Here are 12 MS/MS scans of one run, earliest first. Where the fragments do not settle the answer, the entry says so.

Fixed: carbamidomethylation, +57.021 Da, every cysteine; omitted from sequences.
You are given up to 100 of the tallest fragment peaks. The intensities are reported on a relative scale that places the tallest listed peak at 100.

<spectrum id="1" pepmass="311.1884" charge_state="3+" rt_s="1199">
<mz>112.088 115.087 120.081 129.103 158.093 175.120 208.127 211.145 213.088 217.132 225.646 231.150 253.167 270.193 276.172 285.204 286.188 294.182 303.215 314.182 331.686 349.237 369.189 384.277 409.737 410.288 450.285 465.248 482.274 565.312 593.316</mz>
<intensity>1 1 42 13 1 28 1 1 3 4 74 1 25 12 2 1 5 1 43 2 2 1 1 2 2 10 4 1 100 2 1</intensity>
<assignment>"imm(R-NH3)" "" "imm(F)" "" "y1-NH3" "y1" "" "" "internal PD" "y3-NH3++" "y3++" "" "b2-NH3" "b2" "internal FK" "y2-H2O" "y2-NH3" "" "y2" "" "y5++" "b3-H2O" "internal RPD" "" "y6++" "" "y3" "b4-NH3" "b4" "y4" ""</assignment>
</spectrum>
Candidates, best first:
1) LRPDFKR (99%)
Protein: 1-acylglycerol-3-phosphate O-acyltransferase ABHD5 (ABHD5, Q8WTS1); Measured neutral mass: 930.543 Da

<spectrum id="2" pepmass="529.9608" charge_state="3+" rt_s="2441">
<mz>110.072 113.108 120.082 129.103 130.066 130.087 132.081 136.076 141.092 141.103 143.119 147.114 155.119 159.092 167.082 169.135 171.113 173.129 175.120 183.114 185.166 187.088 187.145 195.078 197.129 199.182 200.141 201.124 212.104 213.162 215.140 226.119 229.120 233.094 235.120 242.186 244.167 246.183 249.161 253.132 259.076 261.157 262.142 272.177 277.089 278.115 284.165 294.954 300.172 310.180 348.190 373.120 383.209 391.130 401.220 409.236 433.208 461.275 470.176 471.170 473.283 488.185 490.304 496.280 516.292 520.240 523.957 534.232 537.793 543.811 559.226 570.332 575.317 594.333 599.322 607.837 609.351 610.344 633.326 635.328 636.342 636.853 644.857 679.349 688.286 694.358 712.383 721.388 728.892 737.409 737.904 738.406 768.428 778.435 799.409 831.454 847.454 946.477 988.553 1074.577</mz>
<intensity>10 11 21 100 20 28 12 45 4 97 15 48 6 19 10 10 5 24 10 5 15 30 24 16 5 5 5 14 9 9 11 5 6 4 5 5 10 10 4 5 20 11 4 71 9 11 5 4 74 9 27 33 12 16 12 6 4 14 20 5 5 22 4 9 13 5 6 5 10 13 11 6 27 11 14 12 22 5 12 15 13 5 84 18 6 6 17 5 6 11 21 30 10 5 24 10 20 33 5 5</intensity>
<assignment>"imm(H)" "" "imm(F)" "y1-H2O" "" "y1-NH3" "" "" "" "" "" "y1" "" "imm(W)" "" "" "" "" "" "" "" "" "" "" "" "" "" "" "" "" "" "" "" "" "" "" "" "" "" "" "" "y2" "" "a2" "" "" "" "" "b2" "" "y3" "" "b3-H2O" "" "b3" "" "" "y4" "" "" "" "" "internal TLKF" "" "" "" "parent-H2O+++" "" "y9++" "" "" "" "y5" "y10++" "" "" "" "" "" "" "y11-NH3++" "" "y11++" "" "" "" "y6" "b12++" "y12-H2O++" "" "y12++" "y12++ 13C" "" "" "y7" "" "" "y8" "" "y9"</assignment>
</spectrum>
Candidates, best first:
1) IWTLKFSHNISNK (99%)
Protein: 1-acylglycerol-3-phosphate O-acyltransferase ABHD5 (ABHD5, Q8WTS1); Measured neutral mass: 1586.861 Da

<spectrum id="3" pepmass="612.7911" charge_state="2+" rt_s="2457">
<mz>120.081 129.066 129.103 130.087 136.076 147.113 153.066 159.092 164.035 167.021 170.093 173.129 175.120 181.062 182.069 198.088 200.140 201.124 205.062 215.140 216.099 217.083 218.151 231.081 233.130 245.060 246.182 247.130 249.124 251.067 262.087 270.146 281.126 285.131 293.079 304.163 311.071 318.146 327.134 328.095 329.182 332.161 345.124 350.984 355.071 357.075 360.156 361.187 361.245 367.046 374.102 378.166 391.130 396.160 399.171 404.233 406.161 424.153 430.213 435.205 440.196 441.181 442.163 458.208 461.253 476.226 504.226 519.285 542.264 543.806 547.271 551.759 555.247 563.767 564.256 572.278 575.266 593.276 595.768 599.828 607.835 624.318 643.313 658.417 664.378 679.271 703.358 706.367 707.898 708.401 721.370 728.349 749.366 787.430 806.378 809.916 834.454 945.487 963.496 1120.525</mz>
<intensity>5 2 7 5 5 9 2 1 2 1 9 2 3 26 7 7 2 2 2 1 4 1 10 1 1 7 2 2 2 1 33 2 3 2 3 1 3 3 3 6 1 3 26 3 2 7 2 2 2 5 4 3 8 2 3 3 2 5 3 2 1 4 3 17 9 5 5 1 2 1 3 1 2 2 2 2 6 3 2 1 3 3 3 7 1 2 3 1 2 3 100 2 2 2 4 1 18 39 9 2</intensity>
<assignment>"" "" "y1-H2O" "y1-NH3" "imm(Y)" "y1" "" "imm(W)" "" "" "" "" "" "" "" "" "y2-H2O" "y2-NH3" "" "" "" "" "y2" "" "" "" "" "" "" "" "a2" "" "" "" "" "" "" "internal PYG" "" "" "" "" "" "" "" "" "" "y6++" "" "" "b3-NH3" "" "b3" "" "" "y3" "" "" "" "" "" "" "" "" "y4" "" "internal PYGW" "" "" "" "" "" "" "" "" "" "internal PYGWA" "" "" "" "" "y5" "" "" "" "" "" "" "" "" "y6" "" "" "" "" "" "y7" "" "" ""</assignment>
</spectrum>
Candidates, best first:
1) [+43.0058]-N[+0.9840]MTIPYGWAK (99%)
Protein: 1-acylglycerol-3-phosphate O-acyltransferase ABHD5 (ABHD5, Q8WTS1); Measured neutral mass: 1223.568 Da

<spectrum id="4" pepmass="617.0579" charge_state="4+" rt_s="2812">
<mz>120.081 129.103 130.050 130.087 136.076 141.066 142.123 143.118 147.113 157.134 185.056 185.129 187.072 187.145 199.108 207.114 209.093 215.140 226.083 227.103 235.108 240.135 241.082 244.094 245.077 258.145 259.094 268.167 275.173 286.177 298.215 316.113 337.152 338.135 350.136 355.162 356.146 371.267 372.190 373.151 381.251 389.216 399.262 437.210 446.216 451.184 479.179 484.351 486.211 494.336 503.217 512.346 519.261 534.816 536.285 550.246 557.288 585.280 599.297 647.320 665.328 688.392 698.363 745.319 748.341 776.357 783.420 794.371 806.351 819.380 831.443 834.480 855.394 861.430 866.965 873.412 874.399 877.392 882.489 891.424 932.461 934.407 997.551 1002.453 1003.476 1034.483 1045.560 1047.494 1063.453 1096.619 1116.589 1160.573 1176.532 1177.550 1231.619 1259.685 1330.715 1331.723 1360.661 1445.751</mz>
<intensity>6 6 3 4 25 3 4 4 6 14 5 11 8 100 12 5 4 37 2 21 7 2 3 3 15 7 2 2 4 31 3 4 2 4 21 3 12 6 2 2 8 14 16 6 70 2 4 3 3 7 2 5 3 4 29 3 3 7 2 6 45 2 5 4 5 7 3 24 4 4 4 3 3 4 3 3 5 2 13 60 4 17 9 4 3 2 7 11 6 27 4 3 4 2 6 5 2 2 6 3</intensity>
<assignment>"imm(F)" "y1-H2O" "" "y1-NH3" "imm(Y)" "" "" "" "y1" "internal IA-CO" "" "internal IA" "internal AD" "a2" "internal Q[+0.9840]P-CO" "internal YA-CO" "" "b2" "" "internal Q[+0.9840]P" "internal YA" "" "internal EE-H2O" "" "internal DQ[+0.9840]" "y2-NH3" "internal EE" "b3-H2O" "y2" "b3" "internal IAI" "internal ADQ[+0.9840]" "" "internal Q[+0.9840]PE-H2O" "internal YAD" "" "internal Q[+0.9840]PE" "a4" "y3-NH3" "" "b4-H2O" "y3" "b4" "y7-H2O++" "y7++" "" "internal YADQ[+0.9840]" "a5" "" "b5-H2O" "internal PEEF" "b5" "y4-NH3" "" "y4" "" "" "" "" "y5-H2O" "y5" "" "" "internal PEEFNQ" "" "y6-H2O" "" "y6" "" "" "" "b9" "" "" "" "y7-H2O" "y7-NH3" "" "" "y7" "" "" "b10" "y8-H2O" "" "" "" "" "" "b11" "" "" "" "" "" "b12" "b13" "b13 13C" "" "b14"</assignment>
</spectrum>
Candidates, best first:
1) TIAILGAGHYVYADQ[+0.9840]PEEFNQK (90%)
2) TIAILGAGHYVYADQPEEFNQK at M+1 (5%)
The extra dalton could be deamidation or an isotope peak.
Protein: 1-acylglycerol-3-phosphate O-acyltransferase ABHD5 (ABHD5, Q8WTS1); Measured neutral mass: 2464.202 Da

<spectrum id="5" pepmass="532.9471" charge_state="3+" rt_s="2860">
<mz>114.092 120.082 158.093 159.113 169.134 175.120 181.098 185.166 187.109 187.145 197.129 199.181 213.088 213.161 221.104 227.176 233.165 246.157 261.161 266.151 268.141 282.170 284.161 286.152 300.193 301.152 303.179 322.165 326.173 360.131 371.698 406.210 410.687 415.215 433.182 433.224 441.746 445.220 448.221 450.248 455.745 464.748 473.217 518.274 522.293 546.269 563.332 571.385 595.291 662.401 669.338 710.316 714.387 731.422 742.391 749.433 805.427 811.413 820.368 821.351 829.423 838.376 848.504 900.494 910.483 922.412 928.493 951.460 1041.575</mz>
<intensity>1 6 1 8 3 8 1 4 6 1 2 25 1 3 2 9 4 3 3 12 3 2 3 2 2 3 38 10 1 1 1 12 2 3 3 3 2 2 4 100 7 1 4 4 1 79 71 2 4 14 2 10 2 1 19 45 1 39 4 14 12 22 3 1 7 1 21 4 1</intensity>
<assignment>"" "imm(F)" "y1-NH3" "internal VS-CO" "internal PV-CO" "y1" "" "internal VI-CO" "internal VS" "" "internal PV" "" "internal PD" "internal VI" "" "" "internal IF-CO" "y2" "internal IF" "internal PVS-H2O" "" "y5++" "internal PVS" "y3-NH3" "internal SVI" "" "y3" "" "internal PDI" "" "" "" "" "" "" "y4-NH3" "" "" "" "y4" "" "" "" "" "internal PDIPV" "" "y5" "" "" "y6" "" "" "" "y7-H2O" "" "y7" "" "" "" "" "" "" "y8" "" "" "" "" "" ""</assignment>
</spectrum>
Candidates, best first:
1) [+42.0106]-M[+15.9949]HPDIPVSVIFGAR (99%)
Protein: 1-acylglycerol-3-phosphate O-acyltransferase ABHD5 (ABHD5, Q8WTS1); Measured neutral mass: 1595.819 Da

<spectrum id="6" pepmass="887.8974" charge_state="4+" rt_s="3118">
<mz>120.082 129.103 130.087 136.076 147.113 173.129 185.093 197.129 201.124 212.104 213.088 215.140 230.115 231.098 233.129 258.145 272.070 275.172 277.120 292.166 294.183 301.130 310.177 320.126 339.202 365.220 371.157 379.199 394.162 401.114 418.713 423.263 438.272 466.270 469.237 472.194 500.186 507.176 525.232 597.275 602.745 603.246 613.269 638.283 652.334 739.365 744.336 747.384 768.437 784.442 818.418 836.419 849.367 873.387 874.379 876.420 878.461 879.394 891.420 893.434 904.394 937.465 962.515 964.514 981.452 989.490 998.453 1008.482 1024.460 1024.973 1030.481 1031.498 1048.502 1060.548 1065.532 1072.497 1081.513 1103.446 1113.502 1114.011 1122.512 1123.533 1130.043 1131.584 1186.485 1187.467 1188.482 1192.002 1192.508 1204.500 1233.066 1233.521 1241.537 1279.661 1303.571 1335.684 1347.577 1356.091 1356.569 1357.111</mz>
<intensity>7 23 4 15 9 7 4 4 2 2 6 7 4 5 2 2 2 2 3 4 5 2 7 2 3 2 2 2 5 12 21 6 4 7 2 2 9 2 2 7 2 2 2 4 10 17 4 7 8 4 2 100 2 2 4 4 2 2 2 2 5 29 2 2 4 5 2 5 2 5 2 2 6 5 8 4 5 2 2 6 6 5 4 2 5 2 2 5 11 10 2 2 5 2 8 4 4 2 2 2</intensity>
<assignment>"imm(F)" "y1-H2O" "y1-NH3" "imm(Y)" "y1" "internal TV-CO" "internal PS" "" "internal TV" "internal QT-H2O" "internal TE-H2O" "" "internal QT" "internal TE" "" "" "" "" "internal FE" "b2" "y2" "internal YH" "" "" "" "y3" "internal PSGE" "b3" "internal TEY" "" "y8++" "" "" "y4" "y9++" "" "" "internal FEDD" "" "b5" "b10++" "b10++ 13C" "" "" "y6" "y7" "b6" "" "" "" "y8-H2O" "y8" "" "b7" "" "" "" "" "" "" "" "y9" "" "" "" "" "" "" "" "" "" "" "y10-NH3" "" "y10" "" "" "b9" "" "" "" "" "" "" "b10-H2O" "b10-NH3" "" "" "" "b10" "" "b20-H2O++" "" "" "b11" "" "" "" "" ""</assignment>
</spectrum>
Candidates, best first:
1) KYSSMFEDDTVTEYIYHCN[+0.9840]VQTPSGETAFK (50%)
2) KYSSMFEDDTVTEYIYHCNVQTPSGETAFK at M+1 (40%)
3) KYSSMFEDDTVTEYIYHCNVQ[+0.9840]TPSGETAFK (10%)
Protein: 1-acylglycerol-3-phosphate O-acyltransferase ABHD5 (ABHD5, Q8WTS1); Measured neutral mass: 3547.560 Da

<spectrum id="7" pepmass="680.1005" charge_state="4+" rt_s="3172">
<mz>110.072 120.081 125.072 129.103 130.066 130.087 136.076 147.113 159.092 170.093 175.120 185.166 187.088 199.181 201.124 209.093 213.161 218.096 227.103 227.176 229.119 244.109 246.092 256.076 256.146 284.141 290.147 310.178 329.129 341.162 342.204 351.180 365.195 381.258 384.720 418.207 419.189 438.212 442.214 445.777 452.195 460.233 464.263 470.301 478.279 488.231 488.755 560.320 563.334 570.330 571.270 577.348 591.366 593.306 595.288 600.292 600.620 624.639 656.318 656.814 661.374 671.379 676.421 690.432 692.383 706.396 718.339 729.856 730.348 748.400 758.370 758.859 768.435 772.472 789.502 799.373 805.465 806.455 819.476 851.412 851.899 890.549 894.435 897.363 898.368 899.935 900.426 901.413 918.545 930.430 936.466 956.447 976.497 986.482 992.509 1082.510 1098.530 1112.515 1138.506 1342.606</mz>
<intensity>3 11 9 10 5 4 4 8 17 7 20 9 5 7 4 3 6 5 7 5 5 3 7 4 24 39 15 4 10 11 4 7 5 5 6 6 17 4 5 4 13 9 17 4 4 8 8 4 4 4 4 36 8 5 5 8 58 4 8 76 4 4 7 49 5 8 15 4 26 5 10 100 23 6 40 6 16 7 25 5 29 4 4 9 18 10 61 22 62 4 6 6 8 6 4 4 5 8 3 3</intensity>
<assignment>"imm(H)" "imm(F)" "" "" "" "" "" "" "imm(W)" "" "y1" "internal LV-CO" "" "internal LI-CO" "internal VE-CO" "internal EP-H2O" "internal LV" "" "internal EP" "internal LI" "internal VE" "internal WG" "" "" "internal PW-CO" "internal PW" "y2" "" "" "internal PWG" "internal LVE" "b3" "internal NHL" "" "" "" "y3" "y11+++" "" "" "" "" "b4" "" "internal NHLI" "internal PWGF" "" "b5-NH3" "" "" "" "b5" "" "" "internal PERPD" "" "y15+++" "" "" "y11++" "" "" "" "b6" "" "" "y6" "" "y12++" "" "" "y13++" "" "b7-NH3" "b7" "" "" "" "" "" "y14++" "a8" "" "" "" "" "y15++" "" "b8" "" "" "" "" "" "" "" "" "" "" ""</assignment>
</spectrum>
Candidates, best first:
1) VNHLILVEPWGFPERPDLADQ[+0.9840]DR (99%)
Protein: 1-acylglycerol-3-phosphate O-acyltransferase ABHD5 (ABHD5, Q8WTS1); Measured neutral mass: 2716.373 Da

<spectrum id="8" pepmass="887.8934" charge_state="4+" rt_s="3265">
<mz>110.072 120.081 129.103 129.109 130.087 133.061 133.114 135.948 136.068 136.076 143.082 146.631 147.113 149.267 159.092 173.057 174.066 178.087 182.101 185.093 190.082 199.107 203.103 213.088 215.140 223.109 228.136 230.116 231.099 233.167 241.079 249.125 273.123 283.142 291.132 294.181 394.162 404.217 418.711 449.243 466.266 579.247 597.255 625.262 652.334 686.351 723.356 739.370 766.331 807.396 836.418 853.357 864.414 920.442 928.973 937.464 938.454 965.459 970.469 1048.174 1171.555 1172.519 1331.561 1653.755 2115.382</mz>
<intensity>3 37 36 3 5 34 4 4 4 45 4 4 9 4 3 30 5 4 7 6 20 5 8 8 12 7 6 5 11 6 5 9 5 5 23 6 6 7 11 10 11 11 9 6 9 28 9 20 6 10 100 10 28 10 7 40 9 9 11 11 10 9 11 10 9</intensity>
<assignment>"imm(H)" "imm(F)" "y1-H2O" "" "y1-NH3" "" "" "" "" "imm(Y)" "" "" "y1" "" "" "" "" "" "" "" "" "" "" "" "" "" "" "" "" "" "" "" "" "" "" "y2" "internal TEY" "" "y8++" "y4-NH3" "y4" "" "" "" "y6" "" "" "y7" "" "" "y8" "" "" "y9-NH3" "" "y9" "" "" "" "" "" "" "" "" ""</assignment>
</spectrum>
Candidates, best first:
1) KYSSMFEDDTVTEYIYHCN[+0.9840]VQTPSGETAFK (45%)
2) KYSSMFEDDTVTEYIYHCNVQ[+0.9840]TPSGETAFK (10%)
3) KYSSMFEDDTVTEYIYHCNVQTPSGETAFK at M+1 (5%)
Measured neutral mass: 3547.544 Da

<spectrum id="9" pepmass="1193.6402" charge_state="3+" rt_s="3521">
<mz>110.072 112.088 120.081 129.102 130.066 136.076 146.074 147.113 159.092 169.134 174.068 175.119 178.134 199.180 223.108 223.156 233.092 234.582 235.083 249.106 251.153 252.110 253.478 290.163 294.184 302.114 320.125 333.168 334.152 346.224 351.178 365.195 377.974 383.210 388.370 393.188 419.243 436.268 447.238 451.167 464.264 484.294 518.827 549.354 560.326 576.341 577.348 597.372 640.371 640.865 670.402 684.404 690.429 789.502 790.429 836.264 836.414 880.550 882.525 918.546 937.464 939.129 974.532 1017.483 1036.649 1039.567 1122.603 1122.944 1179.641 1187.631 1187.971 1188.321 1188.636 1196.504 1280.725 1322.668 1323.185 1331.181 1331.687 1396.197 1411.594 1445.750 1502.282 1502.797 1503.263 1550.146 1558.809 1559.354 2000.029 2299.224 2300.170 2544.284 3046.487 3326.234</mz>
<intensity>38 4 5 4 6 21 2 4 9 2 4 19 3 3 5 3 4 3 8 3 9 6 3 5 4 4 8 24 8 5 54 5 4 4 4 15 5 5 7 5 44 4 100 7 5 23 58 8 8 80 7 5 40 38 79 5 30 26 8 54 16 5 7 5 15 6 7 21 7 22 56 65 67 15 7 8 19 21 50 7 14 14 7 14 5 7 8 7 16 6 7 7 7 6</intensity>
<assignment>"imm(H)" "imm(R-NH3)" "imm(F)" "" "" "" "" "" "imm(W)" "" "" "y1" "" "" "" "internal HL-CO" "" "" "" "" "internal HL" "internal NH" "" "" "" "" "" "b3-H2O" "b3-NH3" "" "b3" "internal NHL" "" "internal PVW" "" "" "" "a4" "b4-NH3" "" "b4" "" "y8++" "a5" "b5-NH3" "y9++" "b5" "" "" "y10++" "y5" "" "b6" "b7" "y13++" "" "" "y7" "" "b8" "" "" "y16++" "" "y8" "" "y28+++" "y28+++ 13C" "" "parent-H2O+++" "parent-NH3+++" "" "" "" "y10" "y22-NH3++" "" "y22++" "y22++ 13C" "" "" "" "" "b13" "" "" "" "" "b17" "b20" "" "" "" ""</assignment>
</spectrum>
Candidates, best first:
1) VNHLILVEPWGFPERPDLADQ[+0.9840]DRPIPVWIR (99%)
Protein: 1-acylglycerol-3-phosphate O-acyltransferase ABHD5 (ABHD5, Q8WTS1); Measured neutral mass: 3577.899 Da

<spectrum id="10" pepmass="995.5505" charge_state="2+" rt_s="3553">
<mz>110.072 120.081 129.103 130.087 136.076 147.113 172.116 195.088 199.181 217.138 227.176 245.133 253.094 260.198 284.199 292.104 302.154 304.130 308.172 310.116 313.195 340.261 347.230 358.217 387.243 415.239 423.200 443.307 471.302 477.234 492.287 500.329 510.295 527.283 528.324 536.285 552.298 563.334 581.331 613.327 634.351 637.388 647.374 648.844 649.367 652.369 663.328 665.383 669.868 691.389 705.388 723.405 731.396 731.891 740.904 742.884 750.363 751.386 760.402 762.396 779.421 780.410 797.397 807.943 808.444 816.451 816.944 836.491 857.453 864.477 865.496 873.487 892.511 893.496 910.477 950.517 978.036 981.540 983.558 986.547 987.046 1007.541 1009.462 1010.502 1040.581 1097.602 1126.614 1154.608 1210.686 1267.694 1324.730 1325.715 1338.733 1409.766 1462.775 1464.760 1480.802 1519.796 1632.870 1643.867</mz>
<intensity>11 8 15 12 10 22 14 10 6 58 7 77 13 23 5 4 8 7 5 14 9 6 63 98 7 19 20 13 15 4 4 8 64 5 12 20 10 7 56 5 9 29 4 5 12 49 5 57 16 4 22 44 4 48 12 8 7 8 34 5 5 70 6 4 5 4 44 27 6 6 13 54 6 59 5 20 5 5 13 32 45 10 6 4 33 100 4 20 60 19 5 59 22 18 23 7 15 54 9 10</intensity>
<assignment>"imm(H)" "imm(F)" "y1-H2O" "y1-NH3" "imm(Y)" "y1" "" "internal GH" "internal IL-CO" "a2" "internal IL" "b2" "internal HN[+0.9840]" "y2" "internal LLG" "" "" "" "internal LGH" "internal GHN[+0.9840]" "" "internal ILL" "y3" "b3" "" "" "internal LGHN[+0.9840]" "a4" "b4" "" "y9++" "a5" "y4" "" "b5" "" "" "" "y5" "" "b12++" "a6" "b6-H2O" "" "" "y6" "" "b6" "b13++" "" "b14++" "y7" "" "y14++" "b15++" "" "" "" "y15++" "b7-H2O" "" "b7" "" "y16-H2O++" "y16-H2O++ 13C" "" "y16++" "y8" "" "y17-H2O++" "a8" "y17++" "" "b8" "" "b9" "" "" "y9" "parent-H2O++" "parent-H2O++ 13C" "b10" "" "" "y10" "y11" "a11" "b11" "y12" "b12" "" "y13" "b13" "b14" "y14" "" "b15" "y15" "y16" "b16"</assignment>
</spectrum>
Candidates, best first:
1) MILLGHN[+0.9840]LGGFLAAAYSLK (99%)
Protein: 1-acylglycerol-3-phosphate O-acyltransferase ABHD5 (ABHD5, Q8WTS1); Measured neutral mass: 1989.086 Da

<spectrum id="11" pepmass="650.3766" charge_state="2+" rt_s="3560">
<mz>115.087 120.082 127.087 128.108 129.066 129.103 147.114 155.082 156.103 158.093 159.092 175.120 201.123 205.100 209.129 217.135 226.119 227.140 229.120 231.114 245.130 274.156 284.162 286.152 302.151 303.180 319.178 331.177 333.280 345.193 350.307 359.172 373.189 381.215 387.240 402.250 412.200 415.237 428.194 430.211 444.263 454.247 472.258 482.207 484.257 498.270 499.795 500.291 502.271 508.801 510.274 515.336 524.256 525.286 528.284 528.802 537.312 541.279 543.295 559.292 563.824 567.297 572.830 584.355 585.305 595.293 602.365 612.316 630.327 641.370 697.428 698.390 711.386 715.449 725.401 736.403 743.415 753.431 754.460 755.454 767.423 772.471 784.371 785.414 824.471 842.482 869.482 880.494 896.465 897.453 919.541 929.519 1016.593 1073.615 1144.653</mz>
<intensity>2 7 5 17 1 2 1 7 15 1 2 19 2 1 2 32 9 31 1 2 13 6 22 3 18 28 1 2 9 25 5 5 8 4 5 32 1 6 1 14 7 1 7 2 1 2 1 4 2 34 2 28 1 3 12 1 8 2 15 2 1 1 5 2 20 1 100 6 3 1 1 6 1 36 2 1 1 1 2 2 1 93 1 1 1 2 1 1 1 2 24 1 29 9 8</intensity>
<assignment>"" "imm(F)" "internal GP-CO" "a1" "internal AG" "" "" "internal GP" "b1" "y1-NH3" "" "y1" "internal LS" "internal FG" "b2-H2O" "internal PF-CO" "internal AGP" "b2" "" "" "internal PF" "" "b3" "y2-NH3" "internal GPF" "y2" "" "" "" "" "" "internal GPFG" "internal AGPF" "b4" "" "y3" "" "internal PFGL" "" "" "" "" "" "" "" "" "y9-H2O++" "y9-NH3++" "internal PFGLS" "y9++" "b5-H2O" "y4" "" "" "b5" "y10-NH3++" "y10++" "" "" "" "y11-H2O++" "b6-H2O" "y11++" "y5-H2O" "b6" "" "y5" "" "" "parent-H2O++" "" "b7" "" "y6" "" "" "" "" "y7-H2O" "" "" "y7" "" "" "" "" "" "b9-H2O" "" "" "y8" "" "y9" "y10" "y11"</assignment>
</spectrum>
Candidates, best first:
1) [+42.0106]-IAGPFGLSLVQR (99%)
Protein: 1-acylglycerol-3-phosphate O-acyltransferase ABHD5 (ABHD5, Q8WTS1); Measured neutral mass: 1298.739 Da

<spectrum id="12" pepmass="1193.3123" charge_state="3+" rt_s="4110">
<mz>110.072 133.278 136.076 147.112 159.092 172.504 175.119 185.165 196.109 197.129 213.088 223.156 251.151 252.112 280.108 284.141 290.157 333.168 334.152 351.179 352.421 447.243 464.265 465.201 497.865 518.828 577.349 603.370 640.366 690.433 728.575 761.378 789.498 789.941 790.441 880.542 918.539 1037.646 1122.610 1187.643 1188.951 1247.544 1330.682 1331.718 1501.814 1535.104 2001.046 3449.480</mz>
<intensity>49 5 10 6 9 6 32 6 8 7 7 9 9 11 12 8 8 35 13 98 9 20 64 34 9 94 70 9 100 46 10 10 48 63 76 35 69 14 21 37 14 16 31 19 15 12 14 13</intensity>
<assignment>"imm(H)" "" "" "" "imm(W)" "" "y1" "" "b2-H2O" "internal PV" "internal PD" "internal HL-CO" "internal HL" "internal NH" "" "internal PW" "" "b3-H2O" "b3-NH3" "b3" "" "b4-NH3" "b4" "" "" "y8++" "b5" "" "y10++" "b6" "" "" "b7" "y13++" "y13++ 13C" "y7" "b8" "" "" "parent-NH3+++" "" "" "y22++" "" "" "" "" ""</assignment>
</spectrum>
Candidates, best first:
1) VNHLILVEPWGFPERPDLADQDRPIPVWIR (90%)
Protein: 1-acylglycerol-3-phosphate O-acyltransferase ABHD5 (ABHD5, Q8WTS1); Measured neutral mass: 3576.915 Da

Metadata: Sample from Homo sapiens. Cleaved with trypsin. Peptide fragmentation: HCD.